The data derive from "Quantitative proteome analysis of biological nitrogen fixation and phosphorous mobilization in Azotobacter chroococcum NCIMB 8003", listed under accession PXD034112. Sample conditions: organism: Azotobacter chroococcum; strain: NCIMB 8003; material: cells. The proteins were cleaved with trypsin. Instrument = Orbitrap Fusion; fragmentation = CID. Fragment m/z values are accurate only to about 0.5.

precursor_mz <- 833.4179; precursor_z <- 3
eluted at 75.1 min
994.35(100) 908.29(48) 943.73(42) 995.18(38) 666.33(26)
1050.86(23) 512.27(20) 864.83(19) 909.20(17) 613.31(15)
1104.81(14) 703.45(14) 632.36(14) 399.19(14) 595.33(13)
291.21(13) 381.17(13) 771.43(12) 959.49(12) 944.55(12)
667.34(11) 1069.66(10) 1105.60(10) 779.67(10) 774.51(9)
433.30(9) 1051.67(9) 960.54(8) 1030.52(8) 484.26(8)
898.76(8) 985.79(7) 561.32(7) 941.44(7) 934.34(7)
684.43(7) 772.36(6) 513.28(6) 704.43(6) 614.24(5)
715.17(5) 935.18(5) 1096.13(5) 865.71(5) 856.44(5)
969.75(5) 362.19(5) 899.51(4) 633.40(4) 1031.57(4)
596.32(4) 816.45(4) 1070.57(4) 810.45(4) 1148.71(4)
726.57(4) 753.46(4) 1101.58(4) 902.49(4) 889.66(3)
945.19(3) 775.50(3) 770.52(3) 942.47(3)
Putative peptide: (pyro)-QASEITASGIEAAANAAGQAAAQAASGK
Match probability: 0.99
Modified residues: cyclisation to pyroglutamate on the N-terminus
Precursor error: +11.0 ppm
Intensity explained: 74%
Bond coverage: 17 of 27
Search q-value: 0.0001
Neutral mass: 2497.232 Da
Matched peaks: {"291.21": "y3+", "362.19": "y4+", "381.17": "b4-H2O+", "399.19": "b4+", "433.30": "y5+", "484.26": "a5+", "512.27": "b5+", "513.28": "b5+ M+1", "561.32": "y6+", "595.33": "b6-H2O+", "613.31": "b6+", "614.24": "b6+ M+1", "632.36": "y7+", "666.33": "b7-H2O+", "684.43": "b7+", "703.45": "y8+", "704.43": "y8+ M+1", "753.46": "b8-H2O+", "771.43": "b8+", "772.36": "b8+ M+1", "774.51": "y9+", "775.50": "y9+ M+1", "779.67": "y18++", "810.45": "b9-H2O+", "864.83": "y20++", "902.49": "y10+", "908.29": "y21++", "941.44": "b10+", "943.73": "y22++", "959.49": "y11+", "960.54": "y11+ M+1", "969.75": "b22++", "994.35": "y23++", "1030.52": "y12+", "1031.57": "y12+ M+1", "1050.86": "y24++", "1101.58": "y13+", "1104.81": "b25++"}